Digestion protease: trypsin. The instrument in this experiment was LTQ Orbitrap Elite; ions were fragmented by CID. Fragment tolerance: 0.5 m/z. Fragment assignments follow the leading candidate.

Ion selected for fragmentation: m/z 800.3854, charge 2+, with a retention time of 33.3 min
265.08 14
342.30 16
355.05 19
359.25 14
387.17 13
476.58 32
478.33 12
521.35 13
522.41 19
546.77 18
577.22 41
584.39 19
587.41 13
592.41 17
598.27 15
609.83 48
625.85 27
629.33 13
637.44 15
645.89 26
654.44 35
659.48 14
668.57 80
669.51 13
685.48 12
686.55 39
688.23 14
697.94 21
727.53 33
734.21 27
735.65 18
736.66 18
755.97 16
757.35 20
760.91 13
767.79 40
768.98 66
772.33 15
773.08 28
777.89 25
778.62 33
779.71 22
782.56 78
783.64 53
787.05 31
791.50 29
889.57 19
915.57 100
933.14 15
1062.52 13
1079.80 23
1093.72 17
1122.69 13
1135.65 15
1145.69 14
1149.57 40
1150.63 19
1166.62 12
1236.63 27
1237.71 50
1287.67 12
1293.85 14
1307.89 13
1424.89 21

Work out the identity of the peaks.
y4+ 476.58
y7+ 778.62
y8+ 915.57
y10+ 1149.57
y11+ 1236.63
y12++ 668.57
b2+ 265.08
b5+ 522.41
b6+ 685.48
b11+ 1237.71
b13++ 727.53
parent-H2O++ 791.50
y10+ isotope 1150.63

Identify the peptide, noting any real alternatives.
{"TYVSAYHSTNLSEK": "99%"}

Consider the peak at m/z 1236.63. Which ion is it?
The annotation at m/z 1236.63 is y11+, which stands for the last 11 residues (SAYHSTNLSEK), charge 1+.

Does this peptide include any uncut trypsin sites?
Count: 0.

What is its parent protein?
N-acetylmuramoyl-L-alanine amidase,autolysin (lytC_17, A0AAX3H317), residues 433 to 446 (not unique: other genes encoding it, 2).

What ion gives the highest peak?
Ion: y8+. m/z: 915.57. Corresponds to the last 8 residues (HSTNLSEK), charge 1+.